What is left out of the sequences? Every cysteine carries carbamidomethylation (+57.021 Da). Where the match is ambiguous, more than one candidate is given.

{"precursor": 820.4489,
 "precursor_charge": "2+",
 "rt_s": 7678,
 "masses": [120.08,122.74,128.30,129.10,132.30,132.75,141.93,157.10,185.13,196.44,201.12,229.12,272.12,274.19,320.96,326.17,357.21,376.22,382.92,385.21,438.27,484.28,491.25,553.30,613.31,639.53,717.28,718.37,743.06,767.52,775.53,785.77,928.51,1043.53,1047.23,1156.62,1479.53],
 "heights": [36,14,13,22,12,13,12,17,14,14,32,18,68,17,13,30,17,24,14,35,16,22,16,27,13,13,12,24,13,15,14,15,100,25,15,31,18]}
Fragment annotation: 928.51 [y9]; 272.12 [b3]; 385.21 [b4]; 201.12 [internal-DI-CO]; 1156.62 [y11]; 326.17 [internal-LDP]; 553.30 [internal-PLGGLD]; 1043.53 [y10]; 718.37 [y7]; 376.22 [y3]; 484.28 [b5]; 129.10 [a2]; 229.12 [internal-DI]; 157.10 [b2]; 357.21 [a4]; 438.27 [internal-PLGGL]; 491.25 [y4]
Best hit: GVDIVLDPLGGLDTQK 0.99
Mods: none
Formula: C72H122N18O25
Calculated monoisotopic mass: 1638.8829 Da
Bond coverage: 9 of 15
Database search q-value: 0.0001
Source protein: Vesicle amine transport 1 (VAT1, A0A671XSC5)
Position in protein: 271-286
Organism: Sparus aurata
Measured neutral mass: 1638.883 Da

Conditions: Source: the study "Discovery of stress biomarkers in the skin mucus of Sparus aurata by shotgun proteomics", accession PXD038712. Sample origin: Sparus aurata. Experimental condition: material: skin mucus; treatment: hypoxia. For digestion, trypsin was used. Mass spectrometer: Q Exactive.